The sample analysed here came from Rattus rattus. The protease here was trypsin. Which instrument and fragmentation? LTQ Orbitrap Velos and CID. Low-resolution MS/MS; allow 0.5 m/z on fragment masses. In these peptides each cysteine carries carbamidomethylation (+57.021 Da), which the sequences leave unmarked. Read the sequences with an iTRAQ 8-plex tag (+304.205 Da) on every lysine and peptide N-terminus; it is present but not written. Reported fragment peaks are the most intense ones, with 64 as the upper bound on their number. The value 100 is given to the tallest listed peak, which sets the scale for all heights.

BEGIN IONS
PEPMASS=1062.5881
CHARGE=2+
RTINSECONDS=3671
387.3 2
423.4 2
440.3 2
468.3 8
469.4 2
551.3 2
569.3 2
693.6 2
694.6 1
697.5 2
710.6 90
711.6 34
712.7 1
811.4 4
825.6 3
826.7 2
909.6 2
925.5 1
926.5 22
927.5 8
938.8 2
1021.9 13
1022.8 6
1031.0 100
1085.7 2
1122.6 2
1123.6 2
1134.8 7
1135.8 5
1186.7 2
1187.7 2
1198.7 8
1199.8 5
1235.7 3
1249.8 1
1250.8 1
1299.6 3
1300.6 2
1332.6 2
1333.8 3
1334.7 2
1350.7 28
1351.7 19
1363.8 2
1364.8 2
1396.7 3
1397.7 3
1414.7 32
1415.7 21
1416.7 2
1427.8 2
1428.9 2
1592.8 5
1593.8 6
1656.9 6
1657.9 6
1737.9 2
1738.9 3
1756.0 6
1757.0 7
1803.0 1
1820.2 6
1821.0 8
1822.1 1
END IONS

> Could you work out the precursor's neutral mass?
Evaluating 2 × (m/z − 1.00728) gives 2123.162 Da.

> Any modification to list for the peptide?
Reportable modification: yes; oxidation on M7.

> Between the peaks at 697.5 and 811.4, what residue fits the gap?
The peaks are 113.9 apart, matching asparagine (N) with residue mass 114.0.

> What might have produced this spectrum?
YTQNDLM[+15.9949]IDPLIVLR
Match probability: 99%

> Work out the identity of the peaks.
387.3: y3, 440.3: a1, 468.3: b1, 469.4: b1 iso1, 693.6: y6-NH3, 697.5: b3, 710.6: y6, 711.6: y6 iso1, 811.4: b4, 825.6: y7, 826.7: y7 iso1, 926.5: b5, 927.5: b5 iso1, 1186.7: b7, 1187.7: b7 iso1, 1198.7: y10, 1199.8: y10 iso1, 1299.6: b8, 1300.6: b8 iso1, 1396.7: b9-H2O, 1414.7: b9, 1415.7: b9 iso1, 1427.8: y12, 1428.9: y12 iso1, 1656.9: y14, 1657.9: y14 iso1, 1737.9: b12, 1738.9: b12 iso1, 1820.2: b13-NH3, 1821.0: b13-NH3 iso1